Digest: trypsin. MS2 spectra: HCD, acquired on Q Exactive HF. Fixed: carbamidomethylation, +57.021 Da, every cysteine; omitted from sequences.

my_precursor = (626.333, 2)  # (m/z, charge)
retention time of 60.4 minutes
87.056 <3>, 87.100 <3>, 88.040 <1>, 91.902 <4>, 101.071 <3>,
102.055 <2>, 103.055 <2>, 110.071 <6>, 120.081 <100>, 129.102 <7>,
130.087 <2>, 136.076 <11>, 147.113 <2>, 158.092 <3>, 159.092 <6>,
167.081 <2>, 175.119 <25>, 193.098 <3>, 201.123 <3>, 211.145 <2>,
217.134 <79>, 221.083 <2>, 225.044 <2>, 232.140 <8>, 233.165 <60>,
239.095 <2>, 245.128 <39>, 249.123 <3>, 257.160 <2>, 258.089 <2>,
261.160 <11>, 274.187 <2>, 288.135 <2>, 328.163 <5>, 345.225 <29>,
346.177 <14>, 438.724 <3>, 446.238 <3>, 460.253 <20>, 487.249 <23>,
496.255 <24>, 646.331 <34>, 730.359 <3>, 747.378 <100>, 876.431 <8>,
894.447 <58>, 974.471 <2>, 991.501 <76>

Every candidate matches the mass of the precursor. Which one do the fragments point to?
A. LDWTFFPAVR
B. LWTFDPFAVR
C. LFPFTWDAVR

C fits best. b and y ions that find a matching peak: 3 for A, 3 for B and 10 for C.

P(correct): 99%
Labelled peaks:
88.04,Imm-D
120.08,Imm-F
158.09,y1-17
159.09,Imm-W
175.12,y1
217.13,int. FP-28
233.17,a2
245.13,int. FP
249.12,int. FT
257.16,y2-17
261.16,b2
274.19,y2
288.14,int. TW
328.16,int. PFT-18
345.23,y3
346.18,int. PFT
438.72,y7-18^2
460.25,y4
487.25,y8-18^2
496.26,y8^2
646.33,y5
730.36,y6-17
747.38,y6
876.43,y7-18
894.45,y7
974.47,y8-17
991.50,y8